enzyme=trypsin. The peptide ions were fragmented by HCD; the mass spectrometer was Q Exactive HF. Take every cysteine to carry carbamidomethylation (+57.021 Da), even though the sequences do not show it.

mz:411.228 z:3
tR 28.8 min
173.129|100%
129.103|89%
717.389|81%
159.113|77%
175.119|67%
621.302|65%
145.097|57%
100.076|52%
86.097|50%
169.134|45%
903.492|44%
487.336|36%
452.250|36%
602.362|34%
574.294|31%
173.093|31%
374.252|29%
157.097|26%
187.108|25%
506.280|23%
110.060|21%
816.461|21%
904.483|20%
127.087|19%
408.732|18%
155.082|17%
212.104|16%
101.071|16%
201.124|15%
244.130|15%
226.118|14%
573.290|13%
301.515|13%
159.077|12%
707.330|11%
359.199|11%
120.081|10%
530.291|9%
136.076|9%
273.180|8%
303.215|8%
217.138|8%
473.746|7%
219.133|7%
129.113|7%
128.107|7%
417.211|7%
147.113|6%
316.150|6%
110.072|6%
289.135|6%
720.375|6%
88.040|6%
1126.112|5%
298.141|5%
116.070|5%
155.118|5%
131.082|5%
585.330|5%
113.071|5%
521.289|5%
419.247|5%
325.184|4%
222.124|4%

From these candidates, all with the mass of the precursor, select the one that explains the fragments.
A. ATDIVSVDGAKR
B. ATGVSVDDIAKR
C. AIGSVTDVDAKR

The peptide is ATGVSVDDIAKR (B). b and y ions matched in the spectrum: 5 for A, 13 for B and 5 for C.

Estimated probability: 99%
Ions assigned:
imm L/I: 86.10
imm D: 88.04
internal GV-CO: 129.10
imm R: 129.11
internal TG-CO: 131.08
a2: 145.10
b2-H2O: 155.08
internal GV: 157.10
internal TG: 159.08
internal VS-CO: 159.11
b2: 173.09
y1: 175.12
internal VS: 187.11
b3-H2O: 212.10
internal GVS-H2O: 226.12
internal GVS: 244.13
y2: 303.22
y6++: 359.20
y3: 374.25
y7++: 408.73
y8++: 452.25
y4: 487.34
y10-H2O++: 521.29
y10++: 530.29
y5-NH3: 585.33
y5: 602.36
y6: 717.39
y7: 816.46
y8: 903.49
Likely interfering peptide: TVDSLMR, charge 2, m/z 411.21; its peaks: b2 201.12, b3 316.15, y3 419.25, y4 506.28, y5 621.30, y6 720.38